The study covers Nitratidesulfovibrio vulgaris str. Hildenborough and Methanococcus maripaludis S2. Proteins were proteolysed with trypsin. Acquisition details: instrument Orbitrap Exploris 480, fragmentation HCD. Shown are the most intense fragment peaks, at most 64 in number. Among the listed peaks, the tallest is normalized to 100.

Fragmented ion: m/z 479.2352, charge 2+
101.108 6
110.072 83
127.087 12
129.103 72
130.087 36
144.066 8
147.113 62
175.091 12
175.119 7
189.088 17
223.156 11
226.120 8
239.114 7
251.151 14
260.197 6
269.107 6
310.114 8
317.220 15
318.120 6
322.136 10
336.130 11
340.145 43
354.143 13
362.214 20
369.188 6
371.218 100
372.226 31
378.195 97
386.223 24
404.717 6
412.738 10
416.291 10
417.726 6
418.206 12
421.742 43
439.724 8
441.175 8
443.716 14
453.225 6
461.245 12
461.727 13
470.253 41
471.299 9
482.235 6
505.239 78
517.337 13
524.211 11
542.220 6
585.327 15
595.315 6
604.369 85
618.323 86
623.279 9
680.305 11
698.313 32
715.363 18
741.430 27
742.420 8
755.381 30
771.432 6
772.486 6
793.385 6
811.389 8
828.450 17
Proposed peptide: AMHLSGGER
P(correct): 0.99
Formula: C38H64N14O13S
Monoisotopic mass: 956.4498 Da
Error: +6.3 ppm
Matched intensity: 33%
Order taken from the database: G6-E8
Peaks accounted for: {"175.119": "y1", "418.206": "y4", "505.239": "y5", "618.323": "y6", "755.381": "y7", "378.195": "y7(2+)", "443.716": "y8(2+)", "340.145": "b3", "369.188": "y7-18(2+)", "322.136": "b3-18", "175.091": "a2", "110.072": "imm(H)"}
Probable co-eluting peptide: DTHSTVGLK, charge 2, m/z 479.26; its peaks: y1 147.113, y2 260.197, y3 317.220, b3 354.143, y4 416.291, b4 441.175, y5 517.337, b5 542.220, y6 604.369, b7 698.313, y7 741.430